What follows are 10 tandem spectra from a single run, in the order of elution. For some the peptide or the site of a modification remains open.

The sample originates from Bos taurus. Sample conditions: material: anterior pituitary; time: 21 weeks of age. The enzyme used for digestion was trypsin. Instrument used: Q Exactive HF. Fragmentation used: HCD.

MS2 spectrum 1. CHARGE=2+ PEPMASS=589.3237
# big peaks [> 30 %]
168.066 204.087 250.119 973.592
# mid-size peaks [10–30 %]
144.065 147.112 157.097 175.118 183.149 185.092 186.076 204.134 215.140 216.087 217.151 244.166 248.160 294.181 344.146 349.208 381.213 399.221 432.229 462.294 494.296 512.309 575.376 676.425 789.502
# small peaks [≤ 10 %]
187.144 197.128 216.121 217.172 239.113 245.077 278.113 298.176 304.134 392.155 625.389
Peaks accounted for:
  250.119 a2
  147.112 y1
  432.229 y4
  204.134 y2
  392.155 b3
  278.113 b2
Interpretation: (+57.02)-GYNLLKPMGK
Confidence: moderate, 65%

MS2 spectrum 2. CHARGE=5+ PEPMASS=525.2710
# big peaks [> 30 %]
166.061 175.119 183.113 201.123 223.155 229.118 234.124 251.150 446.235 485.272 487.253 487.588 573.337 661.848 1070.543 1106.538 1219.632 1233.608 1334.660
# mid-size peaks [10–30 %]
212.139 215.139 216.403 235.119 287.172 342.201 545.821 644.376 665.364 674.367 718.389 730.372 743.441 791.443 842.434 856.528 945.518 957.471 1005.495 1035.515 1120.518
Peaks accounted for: nothing assigned
Interpretation: unidentified

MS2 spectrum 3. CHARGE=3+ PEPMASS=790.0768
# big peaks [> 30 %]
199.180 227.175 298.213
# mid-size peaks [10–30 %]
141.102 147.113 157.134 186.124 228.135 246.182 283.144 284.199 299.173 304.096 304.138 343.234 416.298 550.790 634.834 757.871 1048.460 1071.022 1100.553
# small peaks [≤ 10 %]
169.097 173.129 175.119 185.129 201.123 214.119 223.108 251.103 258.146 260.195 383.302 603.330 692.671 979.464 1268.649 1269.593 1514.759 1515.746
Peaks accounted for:
  199.180 a2
  227.175 b2
  298.213 b3
  246.182 y2
  147.113 y1
  157.134 int IA-28
  299.173 int AIN
  228.135 int IN
  757.871 y13^2
  186.124 int NV-28
  1071.022 y19^2
  603.330 y5
  1514.759 y13
  185.129 int IA
  214.119 int NV
Interpretation: LIAINVNDPEASKFHDIEDVK selected as M+1
Confidence: moderate, 80%

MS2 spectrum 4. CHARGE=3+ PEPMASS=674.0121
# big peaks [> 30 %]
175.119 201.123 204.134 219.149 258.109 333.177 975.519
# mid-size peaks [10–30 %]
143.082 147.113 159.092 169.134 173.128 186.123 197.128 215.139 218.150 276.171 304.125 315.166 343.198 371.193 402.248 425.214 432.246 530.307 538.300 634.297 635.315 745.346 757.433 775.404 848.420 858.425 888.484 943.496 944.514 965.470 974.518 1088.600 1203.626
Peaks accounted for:
  204.134 y3^2
  965.470 y7
  745.346 b6
  147.113 y1
  159.092 imm. W
  858.425 b7
Interpretation: EKRTDDIPVWDQEFLK selected as M+1
Confidence: weak, 60%

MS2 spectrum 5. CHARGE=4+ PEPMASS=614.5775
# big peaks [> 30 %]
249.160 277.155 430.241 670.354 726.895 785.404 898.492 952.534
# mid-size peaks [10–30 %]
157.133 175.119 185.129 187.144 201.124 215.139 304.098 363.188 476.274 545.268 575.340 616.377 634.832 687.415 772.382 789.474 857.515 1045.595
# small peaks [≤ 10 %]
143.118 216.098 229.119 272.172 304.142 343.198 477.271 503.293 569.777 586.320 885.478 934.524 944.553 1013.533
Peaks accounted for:
  785.404 b7
  430.241 y4
  898.492 b8
  545.268 y5
  175.119 y1
  272.172 y2
  1013.533 b17^2
Interpretation: LKDLEEGILALM(+57.02)RELEDGTPR
Confidence: very weak, 10%
Lower-ranked matches: LKDLEEGILALMRE(+57.02)LEDGTPR (very weak, 5%); LKDLEEGILALMRELE(+57.02)DGTPR (very weak, 5%)

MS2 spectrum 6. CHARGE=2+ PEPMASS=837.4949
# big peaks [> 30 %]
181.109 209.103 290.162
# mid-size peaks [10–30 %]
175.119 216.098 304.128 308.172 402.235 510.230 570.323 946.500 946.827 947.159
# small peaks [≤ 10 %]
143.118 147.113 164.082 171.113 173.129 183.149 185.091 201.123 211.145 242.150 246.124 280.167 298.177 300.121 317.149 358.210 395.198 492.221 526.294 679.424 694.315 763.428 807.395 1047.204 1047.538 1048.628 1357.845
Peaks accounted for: nothing assigned
Interpretation: unknown

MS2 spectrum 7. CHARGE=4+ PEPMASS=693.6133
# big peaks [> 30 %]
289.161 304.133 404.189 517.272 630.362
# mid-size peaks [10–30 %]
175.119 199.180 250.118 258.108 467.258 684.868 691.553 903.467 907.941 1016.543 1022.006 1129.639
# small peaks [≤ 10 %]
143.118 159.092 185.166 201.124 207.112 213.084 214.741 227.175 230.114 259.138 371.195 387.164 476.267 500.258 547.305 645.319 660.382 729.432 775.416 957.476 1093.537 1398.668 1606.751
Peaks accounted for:
  404.189 y4
  517.272 y5
  289.161 y3
  630.362 y6
  175.119 y1
  1022.006 b18^2
  199.180 int LL-28
  907.941 b16^2
  729.432 y7
  645.319 int PTFAVE
  957.476 b17^2
  1093.537 b9
  1398.668 b12
  387.164 y4-17
  227.175 int LL
  207.112 a2
  259.138 y5^2
Interpretation: YAFLLHGYQPAHPTFAVEVLIN(+0.98)GGR
Confidence: strong, 90%
Modifications: deamidation on N22
Precursor error: +0.4 ppm
Intensity explained: 61%
Protein's organism: Bos taurus

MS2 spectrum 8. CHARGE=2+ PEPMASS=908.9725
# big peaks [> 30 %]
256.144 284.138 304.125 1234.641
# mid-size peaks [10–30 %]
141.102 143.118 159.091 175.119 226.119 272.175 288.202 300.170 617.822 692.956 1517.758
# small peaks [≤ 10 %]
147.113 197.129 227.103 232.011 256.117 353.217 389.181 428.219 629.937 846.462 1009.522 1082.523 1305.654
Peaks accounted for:
  1234.641 y10
  284.138 int WP
  256.144 int WP-28
  300.170 b2
  1517.758 y12
  175.119 y1
  272.175 a2
  159.091 imm. W
  226.119 int PQ
  617.822 y10^2
  288.202 y2
  389.181 int PQY
  1009.522 y8
  846.462 y7
Interpretation: LWPWPQYIQTSELR
Confidence: strong, 90%
Modifications: none
Precursor error: -0.2 ppm
Intensity explained: 68%
Protein's organism: Bos taurus

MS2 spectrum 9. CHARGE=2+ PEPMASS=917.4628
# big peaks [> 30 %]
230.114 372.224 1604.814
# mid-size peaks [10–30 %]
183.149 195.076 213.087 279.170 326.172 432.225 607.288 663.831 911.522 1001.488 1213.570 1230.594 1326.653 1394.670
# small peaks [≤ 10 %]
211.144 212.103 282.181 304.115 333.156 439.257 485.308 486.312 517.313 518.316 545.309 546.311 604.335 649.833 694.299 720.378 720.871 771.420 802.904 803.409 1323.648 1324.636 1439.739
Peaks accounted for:
  230.114 b2
  1604.814 y14
  607.288 b11-17^2
  911.522 y8
  1213.570 b11-17
  326.172 int LPD
  279.170 y2
  1230.594 b11
  213.087 b2-17
  1394.670 y12
  694.299 int PLAC(+57.02)DH
  604.335 y5
  282.181 int PLA
  439.257 int LPDI
  1323.648 y11
  803.409 y14^2 13C
  802.904 y14^2
  212.103 b2-18
Interpretation: TQPLAC(+57.02)DHPPLPDILF
Confidence: strong, 90%
Modifications: carbamidomethylation on C6
Precursor error: -1.1 ppm
Intensity explained: 45%
Protein's organism: Bos taurus

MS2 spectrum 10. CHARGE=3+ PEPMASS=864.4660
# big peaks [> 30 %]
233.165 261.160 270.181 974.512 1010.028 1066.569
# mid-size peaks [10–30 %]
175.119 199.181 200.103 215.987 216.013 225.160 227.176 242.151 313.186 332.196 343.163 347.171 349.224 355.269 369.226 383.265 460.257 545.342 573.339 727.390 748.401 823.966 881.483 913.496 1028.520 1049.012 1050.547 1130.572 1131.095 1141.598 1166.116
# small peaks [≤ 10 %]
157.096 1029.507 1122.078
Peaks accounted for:
  270.181 b3
  727.390 y6
  175.119 y1
  1050.547 y9
  383.265 b4
  913.496 y8
  369.226 y3
  355.269 a4
  157.096 b2
Interpretation: GVLLLDQEGGFWLIHSVPNFPPR
Confidence: strong, 90%
Lower-ranked matches: LFAQLAGEDAEISAFELQTILRR (very weak, 5%)
Modifications: none
Precursor error: +2.5 ppm
Intensity explained: 18%
Protein's organism: Bos taurus